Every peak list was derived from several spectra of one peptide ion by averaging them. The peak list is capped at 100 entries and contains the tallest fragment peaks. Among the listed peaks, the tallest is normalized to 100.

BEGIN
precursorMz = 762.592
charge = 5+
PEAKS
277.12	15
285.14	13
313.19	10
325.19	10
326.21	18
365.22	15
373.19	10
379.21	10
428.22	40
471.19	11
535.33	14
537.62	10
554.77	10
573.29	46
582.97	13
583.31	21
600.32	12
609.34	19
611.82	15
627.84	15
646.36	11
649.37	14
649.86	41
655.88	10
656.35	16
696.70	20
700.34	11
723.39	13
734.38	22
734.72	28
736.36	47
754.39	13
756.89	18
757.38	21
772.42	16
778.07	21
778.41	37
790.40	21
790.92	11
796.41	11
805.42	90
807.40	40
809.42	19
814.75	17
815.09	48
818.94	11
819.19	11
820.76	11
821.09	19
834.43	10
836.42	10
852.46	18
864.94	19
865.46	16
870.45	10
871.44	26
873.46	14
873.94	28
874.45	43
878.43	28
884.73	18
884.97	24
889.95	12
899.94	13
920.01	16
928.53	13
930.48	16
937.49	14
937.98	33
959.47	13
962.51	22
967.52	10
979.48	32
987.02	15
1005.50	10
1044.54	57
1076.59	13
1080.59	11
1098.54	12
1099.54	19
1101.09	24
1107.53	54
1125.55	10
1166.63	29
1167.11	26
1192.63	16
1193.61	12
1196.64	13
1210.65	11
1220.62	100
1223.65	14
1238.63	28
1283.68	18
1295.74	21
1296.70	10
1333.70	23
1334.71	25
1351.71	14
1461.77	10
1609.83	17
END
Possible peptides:
1. E(pyro)FFDLRPYGLIQM(ox)LDLLHPIYKETAAYGHFGR: confident
PTMs: cyclisation to pyroglutamate on E1 and oxidation on M13
Calculated mass: 3807.9236 Da
Explained intensity: 48%
Cleavages seen: 20 of 31
Protein: S-adenosylmethionine synthase (metK, P0A817)
Taxon: Escherichia coli
Residues whose order the peaks leave open: E1-R6, P7-G9, Y21-K22, G28-H29, F30-R32
What each peak is: 1220.62 (b10), 805.42 (y14++), 1044.54 (y18++), 1107.53 (b9), 736.36 (y6), 573.29 (y5), 874.45 (y15++ isotope), 807.40 (y7), 979.48 (y9), 734.72 (y19+++ isotope), 1238.63 (y21++), 873.94 (y15++), 878.43 (y8), 1334.71 (b11 isotope), 1101.09 (y19++), 1333.70 (b11), 734.38 (y19+++), 757.38 (y13++ isotope), 790.40 (b6), 583.31 (y15+++ isotope), 696.70 (y18+++), 864.94 (y15-H2O++), 756.89 (y13++), 1609.83 (y14), 1192.63 (a10), 930.48 (y16++), 987.02 (y17++), 1351.71 (y23++), 1196.64 (b20-H2O++), 285.14 (internal-HF), 582.97 (y15+++), 700.34 (y12++), 379.21 (y3), 1461.77 (b12), 554.77 (y10++)

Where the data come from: Organism(s): Escherichia coli. Acquired with HCD fragmentation.